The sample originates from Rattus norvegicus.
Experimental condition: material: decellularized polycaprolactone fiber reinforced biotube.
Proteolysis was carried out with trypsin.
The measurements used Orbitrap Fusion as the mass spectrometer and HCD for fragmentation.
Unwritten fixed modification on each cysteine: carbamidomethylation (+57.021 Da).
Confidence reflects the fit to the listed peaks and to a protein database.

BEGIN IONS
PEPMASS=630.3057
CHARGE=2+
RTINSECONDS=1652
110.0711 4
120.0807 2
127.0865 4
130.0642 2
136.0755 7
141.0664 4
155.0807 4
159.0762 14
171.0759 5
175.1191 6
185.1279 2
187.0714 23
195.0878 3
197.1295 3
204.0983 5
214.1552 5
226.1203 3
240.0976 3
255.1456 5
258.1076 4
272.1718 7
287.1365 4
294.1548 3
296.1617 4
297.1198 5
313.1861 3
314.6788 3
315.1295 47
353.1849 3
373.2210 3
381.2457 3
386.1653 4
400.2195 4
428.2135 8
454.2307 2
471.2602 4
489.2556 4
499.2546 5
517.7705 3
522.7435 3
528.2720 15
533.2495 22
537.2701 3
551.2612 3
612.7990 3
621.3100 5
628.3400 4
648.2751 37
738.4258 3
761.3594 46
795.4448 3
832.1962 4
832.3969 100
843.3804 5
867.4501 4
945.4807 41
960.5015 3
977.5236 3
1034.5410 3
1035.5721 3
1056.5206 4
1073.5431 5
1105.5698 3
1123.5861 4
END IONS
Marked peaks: y(1) at 175.1191 | y(2) at 272.1718 | y(3) at 373.2210 | y(4) at 533.2495 | y(5) at 648.2751 | y(6) at 761.3594 | y(7) at 832.3969 | y(8) at 945.4807 | y(9) at 1073.5431 | y(9)++ at 537.2701 | b(2) at 187.0714 | b(3) at 315.1295 | b(4) at 428.2135 | b(5) at 499.2546 | y(2)-NH3 at 255.1456 | y(9)-NH3 at 1056.5206 | y(9)-H2O++ at 528.2720 | b(3)-H2O at 297.1198 | a(2) at 159.0762 | a(3) at 287.1365 | a(4) at 400.2195 | internal IA at 185.1279 | internal EQ-H2O at 240.0976 | internal EQ at 258.1076 | internal QIA at 313.1861
Rank 1: GEQIALDCTPR (very strong)
Modifications: only the fixed ones
Chemical formula: C51H86N16O19S
Precursor error: -0.6 ppm
Share of listed intensity explained: 75%
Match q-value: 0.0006
Measured neutral mass: 1258.597 Da